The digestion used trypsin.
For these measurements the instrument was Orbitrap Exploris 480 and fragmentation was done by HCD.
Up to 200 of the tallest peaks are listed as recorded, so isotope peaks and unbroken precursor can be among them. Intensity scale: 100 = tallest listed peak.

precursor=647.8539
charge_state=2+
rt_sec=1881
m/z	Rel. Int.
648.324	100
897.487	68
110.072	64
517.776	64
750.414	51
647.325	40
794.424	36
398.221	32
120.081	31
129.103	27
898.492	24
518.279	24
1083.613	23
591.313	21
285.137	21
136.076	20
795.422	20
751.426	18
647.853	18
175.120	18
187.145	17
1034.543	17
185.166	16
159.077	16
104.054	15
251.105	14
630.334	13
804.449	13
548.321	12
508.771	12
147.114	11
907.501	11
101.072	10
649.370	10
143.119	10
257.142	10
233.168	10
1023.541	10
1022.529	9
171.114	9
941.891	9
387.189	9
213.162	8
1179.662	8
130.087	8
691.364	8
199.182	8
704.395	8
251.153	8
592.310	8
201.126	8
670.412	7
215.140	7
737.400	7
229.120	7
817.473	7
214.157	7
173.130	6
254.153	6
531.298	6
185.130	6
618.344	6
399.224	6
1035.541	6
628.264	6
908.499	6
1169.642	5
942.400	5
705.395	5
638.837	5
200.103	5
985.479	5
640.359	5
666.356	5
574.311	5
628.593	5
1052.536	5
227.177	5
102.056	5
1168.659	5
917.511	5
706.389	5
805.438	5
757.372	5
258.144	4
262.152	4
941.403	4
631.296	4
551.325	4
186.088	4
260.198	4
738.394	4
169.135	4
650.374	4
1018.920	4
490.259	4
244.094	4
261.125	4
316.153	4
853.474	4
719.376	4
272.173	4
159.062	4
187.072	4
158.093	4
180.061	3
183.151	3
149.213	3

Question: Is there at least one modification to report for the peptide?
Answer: No, none to report.

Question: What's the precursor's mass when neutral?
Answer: The value is 1293.693 Da, the product of (m/z − 1.00728) and 2.

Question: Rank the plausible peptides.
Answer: FLHFTTPYLR
Confidence in the match: secure, 99%

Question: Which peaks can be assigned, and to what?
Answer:
immonium H	110.072
immonium F	120.081
immonium Y	136.076
y1-NH3	158.093
y1	175.120
a2	233.168
int. LH	251.153
int. HF-CO	257.142
int. PY	261.125
int. HF	285.137
b3	398.221
b3+i	399.224
y8-H2O²⁺	508.771
y8²⁺	517.776
y8²⁺+i	518.279
y4-NH3	531.298
y4	548.321
y9²⁺	574.311
precursor-H2O²⁺	638.837
precursor²⁺	647.853
y6	750.414
y7	897.487
y7+i	898.492
y8	1034.543
y8+i	1035.541

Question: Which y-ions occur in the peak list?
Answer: y1, y4, y6, y7, y8 and y9.

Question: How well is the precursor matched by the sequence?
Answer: theoretical_mz=647.8508; error=+4.8 ppm.